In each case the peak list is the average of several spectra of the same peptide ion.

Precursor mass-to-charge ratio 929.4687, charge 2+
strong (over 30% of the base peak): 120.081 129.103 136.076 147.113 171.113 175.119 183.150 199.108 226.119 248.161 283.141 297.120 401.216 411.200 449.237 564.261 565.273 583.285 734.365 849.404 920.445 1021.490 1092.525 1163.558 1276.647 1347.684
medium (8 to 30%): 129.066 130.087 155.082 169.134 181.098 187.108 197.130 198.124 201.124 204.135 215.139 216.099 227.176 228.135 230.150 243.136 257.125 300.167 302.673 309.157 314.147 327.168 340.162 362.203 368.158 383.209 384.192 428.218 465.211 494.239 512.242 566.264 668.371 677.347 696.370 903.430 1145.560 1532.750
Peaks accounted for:
ion	m/z
y1-H2O	129.103
y1-NH3	130.087
y1	147.113
a2	171.113
b2-H2O	181.098
int. PQ-CO	198.124
b2	199.108
int. NT	216.099
int. PQ	226.119
y2-H2O	230.150
y2	248.161
int. GQA	257.125
int. PQG	283.141
b3-H2O	309.157
int. QGQ	314.147
b3	327.168
y3	362.203
b4	384.192
int. PQGQ	411.200
y4	449.237
b5-H2O	494.239
b5	512.242
y5	564.261
b6-H2O	565.273
b6	583.285
a7	668.371
y6	677.347
b7	696.370
y7	734.365
Proposed peptide: TPQGQALAATANGIDSNTK, probability 0.99
Formula: C76H128N24O30 | Explained intensity: 50% | Bond coverage: 13 of 18

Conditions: Taxonomy: Escherichia coli. Fragmentation | HCD.